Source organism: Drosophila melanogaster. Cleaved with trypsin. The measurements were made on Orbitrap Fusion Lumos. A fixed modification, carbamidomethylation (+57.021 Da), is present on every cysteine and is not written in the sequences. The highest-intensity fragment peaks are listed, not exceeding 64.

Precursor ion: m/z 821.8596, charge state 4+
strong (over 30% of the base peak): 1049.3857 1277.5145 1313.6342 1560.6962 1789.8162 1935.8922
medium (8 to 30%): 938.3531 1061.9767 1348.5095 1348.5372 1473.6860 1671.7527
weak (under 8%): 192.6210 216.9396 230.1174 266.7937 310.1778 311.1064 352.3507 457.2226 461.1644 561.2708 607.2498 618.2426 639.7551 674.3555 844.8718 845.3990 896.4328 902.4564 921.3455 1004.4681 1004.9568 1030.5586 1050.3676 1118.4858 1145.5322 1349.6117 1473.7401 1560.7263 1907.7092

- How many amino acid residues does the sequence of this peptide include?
  Residues: 26.

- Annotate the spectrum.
  y2+	310.18
b2+	311.11
b6++	461.16
y4+	561.27
y5+	674.36
y14++	844.87
y7+	902.46
y17++	1004.47
b7+	1049.39
y18++	1061.98
b9+	1277.51
y11+	1313.63
b10+	1348.54
y12+	1473.69
y13+	1560.70
y14-NH3+	1671.75
y15+	1789.82

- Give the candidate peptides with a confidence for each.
  YM[Oxidation]YHM[Oxidation]YQLDAFTQSCPADQDIINHYK
Match probability: 99%